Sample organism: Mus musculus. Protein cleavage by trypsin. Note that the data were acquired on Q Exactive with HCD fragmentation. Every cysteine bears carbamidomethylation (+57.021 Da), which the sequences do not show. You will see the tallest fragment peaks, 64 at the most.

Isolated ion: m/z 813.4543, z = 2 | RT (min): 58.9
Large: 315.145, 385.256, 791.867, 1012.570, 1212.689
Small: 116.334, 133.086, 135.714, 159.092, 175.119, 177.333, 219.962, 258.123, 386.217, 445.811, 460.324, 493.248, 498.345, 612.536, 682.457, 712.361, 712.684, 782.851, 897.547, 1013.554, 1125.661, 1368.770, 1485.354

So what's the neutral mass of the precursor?
It comes to 1624.894 Da, via (m/z − 1.00728) × 2.

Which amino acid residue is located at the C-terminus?
It is arginine (R).

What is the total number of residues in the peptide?
Residues: 15.

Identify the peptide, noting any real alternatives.
WAGVSLDQSALLPLR, confident, 99%

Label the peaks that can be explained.
159.092 [W immonium]; 175.119 [y1]; 258.123 [b2]; 315.145 [b3]; 385.256 [y3]; 498.345 [y4]; 682.457 [y6]; 897.547 [y8]; 1012.570 [y9]; 1125.661 [y10]; 1212.689 [y11]; 1368.770 [y13]